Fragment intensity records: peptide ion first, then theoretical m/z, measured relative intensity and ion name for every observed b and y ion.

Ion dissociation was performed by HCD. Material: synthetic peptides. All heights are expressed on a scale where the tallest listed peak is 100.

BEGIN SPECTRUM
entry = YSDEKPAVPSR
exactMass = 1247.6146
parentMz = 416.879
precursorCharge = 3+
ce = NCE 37
m/z & rel. int. & ion \\
175.119 & 21 & y1 \\
180.106 & 5 & y3++ \\
251.103 & 3 & b2 \\
262.151 & 8 & y2 \\
313.685 & 6 & y6++ \\
359.204 & 50 & y3 \\
366.130 & 2 & b3 \\
377.732 & 2 & y7++ \\
442.253 & 1 & y8++ \\
458.272 & 9 & y4 \\
495.172 & 1 & b4 \\
529.309 & 15 & y5 \\
543.283 & 1 & y10++ \\
623.267 & 1 & b5 \\
626.362 & 100 & y6 \\
720.320 & 1 & b6 \\
754.457 & 3 & y7 \\
791.357 & 1 & b7 \\
883.500 & 1 & y8 \\
END SPECTRUM

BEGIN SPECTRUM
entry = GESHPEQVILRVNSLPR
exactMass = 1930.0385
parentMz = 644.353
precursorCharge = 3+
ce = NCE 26
m/z & rel. int. & ion \\
175.119 & 2 & y1 \\
187.071 & 2 & b2 \\
272.172 & 1 & y2 \\
383.162 & 11 & b7++ \\
411.162 & 23 & b4 \\
421.254 & 1 & y7++ \\
472.288 & 1 & y4 \\
477.796 & 1 & y8++ \\
534.338 & 1 & y9++ \\
583.872 & 1 & y10++ \\
623.831 & 1 & b11++ \\
647.901 & 4 & y11++ \\
712.423 & 3 & y12++ \\
760.949 & 100 & y13++ \\
829.478 & 4 & y14++ \\
830.444 & 4 & b15++ \\
872.995 & 3 & y15++ \\
END SPECTRUM

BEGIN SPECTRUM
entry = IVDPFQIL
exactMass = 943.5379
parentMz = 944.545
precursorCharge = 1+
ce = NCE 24
m/z & rel. int. & ion \\
132.102 & 1 & y1 \\
213.160 & 1 & b2 \\
245.186 & 1 & y2 \\
328.187 & 3 & b3 \\
373.245 & 10 & y3 \\
425.239 & 3 & b4 \\
520.313 & 2 & y4 \\
572.308 & 11 & b5 \\
617.366 & 87 & y5 \\
700.366 & 73 & b6 \\
732.393 & 30 & y6 \\
813.451 & 100 & b7 \\
831.461 & 1 & y7 \\
END SPECTRUM

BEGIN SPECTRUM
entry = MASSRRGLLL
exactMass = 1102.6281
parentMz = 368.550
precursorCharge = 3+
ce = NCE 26
m/z & rel. int. & ion \\
132.102 & 3 & y1 \\
203.085 & 1 & b2 \\
245.186 & 1 & y2 \\
373.690 & 1 & b7++ \\
407.767 & 1 & y7++ \\
451.283 & 21 & y8++ \\
486.801 & 100 & y9++ \\
571.393 & 1 & y5 \\
END SPECTRUM

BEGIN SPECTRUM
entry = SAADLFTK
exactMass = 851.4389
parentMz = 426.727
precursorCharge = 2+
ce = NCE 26
m/z & rel. int. & ion \\
147.113 & 8 & y1 \\
159.076 & 56 & b2 \\
230.114 & 5 & b3 \\
248.160 & 11 & y2 \\
254.660 & 1 & y4++ \\
345.140 & 2 & b4 \\
347.692 & 2 & y6++ \\
383.211 & 4 & y7++ \\
458.225 & 1 & b5 \\
508.313 & 15 & y4 \\
623.340 & 26 & y5 \\
694.377 & 100 & y6 \\
765.414 & 10 & y7 \\
END SPECTRUM

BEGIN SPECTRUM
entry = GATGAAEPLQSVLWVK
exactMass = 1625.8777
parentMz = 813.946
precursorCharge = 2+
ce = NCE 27
m/z & rel. int. & ion \\
129.066 & 1 & b2 \\
147.113 & 5 & y1 \\
230.114 & 8 & b3 \\
246.181 & 7 & y2 \\
287.135 & 4 & b4 \\
358.172 & 15 & b5 \\
429.209 & 11 & b6 \\
432.261 & 9 & y3 \\
535.324 & 10 & y9++ \\
545.345 & 9 & y4 \\
558.252 & 17 & b7 \\
599.845 & 2 & y10++ \\
635.364 & 1 & y11++ \\
644.413 & 2 & y5 \\
655.305 & 1 & b8 \\
670.882 & 1 & y12++ \\
699.393 & 1 & y13++ \\
731.445 & 7 & y6 \\
749.917 & 3 & y14++ \\
768.389 & 1 & b9 \\
859.504 & 4 & y7 \\
896.447 & 1 & b10 \\
972.588 & 3 & y8 \\
983.479 & 1 & b11 \\
1069.641 & 100 & y9 \\
1082.548 & 1 & b12 \\
1195.632 & 2 & b13 \\
1198.683 & 26 & y10 \\
1269.720 & 28 & y11 \\
1340.757 & 5 & y12 \\
1381.711 & 1 & b14 \\
1397.779 & 4 & y13 \\
1480.779 & 1 & b15 \\
1498.826 & 1 & y14 \\
END SPECTRUM

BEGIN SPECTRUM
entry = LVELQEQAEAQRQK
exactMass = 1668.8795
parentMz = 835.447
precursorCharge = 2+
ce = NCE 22
m/z & rel. int. & ion \\
213.160 & 23 & b2 \\
342.202 & 84 & b3 \\
455.286 & 18 & b4 \\
559.331 & 30 & y4 \\
630.368 & 59 & y5 \\
664.849 & 78 & y11++ \\
712.388 & 17 & b6 \\
729.371 & 100 & y12++ \\
759.411 & 37 & y6 \\
762.394 & 36 & b13++ \\
830.448 & 45 & y7 \\
840.446 & 24 & b7 \\
958.506 & 27 & y8 \\
1040.526 & 35 & b9 \\
1087.549 & 69 & y9 \\
1215.608 & 36 & y10 \\
1395.723 & 23 & b12 \\
END SPECTRUM

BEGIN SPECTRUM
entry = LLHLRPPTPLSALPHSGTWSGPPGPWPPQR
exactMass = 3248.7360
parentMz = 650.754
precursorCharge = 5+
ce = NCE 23
m/z & rel. int. & ion \\
175.119 & 3 & y1 \\
227.175 & 3 & b2 \\
244.162 & 1 & b6+++ \\
249.145 & 45 & y4++ \\
303.178 & 1 & y2 \\
342.185 & 1 & y5++ \\
364.234 & 7 & b3 \\
390.711 & 54 & y6++ \\
400.230 & 16 & y3 \\
419.222 & 1 & y7++ \\
464.790 & 2 & b8++ \\
467.748 & 10 & y8++ \\
477.318 & 2 & b4 \\
497.283 & 100 & y4 \\
513.316 & 1 & b9++ \\
516.275 & 60 & y9++ \\
544.785 & 6 & y10++ \\
548.663 & 2 & b15+++ \\
569.858 & 4 & b10++ \\
577.674 & 1 & b16+++ \\
596.681 & 1 & b17+++ \\
613.374 & 2 & b11++ \\
630.363 & 5 & b18+++ \\
633.419 & 1 & b5 \\
648.893 & 7 & b12++ \\
651.995 & 5 & y18+++ \\
683.362 & 14 & y5 \\
692.390 & 8 & b19+++ \\
705.435 & 8 & b13++ \\
721.401 & 8 & b20+++ \\
740.408 & 86 & b21+++ \\
772.759 & 5 & b22+++ \\
780.415 & 27 & y6 \\
805.109 & 1 & b23+++ \\
824.117 & 32 & b24+++ \\
837.437 & 17 & y7 \\
856.468 & 1 & b25+++ \\
918.494 & 3 & b26+++ \\
934.489 & 44 & y8 \\
1038.081 & 1 & b19++ \\
1081.597 & 2 & b20++ \\
1110.108 & 9 & b21++ \\
1235.671 & 1 & b24++ \\
END SPECTRUM

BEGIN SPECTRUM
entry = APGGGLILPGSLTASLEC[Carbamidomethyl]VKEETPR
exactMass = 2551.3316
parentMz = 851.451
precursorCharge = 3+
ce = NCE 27
m/z & rel. int. & ion \\
169.097 & 4 & b2 \\
175.119 & 1 & y1 \\
226.119 & 1 & b3 \\
272.172 & 3 & y2 \\
283.140 & 3 & b4 \\
340.162 & 4 & b5 \\
373.219 & 5 & y3 \\
453.246 & 18 & b6 \\
502.262 & 3 & y4 \\
509.753 & 2 & y8++ \\
566.330 & 24 & b7 \\
574.274 & 2 & y9++ \\
630.816 & 1 & y10++ \\
631.305 & 6 & y5 \\
674.332 & 2 & y11++ \\
679.414 & 25 & b8 \\
709.851 & 1 & y12++ \\
759.400 & 4 & y6 \\
760.375 & 3 & y13++ \\
816.917 & 1 & y14++ \\
858.468 & 3 & y7 \\
860.433 & 2 & y15++ \\
888.943 & 5 & y16++ \\
920.520 & 1 & b11 \\
937.470 & 100 & y17++ \\
994.012 & 48 & y18++ \\
1018.499 & 5 & y8 \\
1026.046 & 1 & b21++ \\
1033.604 & 1 & b12 \\
1050.554 & 24 & y19++ \\
1090.567 & 1 & b22++ \\
1107.096 & 4 & y20++ \\
1135.607 & 5 & y21++ \\
1147.541 & 6 & y9 \\
1164.117 & 2 & y22++ \\
1192.628 & 11 & y23++ \\
1241.155 & 1 & y24++ \\
1260.625 & 2 & y10 \\
1347.657 & 3 & y11 \\
1418.694 & 3 & y12 \\
1519.742 & 2 & y13 \\
1534.848 & 1 & b17 \\
1873.932 & 1 & y17 \\
END SPECTRUM

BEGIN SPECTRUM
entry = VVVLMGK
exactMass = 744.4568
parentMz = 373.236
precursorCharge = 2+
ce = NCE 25
m/z & rel. int. & ion \\
147.113 & 87 & y1 \\
199.144 & 34 & b2 \\
204.134 & 16 & y2 \\
298.213 & 3 & b3 \\
323.701 & 1 & y6++ \\
335.175 & 32 & y3 \\
448.259 & 22 & y4 \\
547.327 & 100 & y5 \\
646.396 & 27 & y6 \\
END SPECTRUM

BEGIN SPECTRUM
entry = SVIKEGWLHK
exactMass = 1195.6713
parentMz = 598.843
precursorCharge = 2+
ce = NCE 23
m/z & rel. int. & ion \\
147.113 & 50 & y1 \\
187.108 & 38 & b2 \\
284.172 & 35 & y2 \\
300.192 & 24 & b3 \\
449.251 & 30 & y7++ \\
505.793 & 100 & y8++ \\
525.790 & 56 & b9++ \\
640.357 & 29 & y5 \\
769.399 & 55 & y6 \\
897.494 & 45 & y7 \\
913.514 & 25 & b8 \\
1010.578 & 34 & y8 \\
1050.573 & 31 & b9 \\
END SPECTRUM

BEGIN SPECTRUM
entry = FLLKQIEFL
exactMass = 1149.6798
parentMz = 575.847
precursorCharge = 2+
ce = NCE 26
m/z & rel. int. & ion \\
132.102 & 55 & y1 \\
261.160 & 100 & b2 \\
279.170 & 39 & y2 \\
510.300 & 17 & b8++ \\
777.451 & 17 & y6 \\
872.524 & 65 & b7 \\
890.535 & 84 & y7 \\
1019.592 & 22 & b8 \\
END SPECTRUM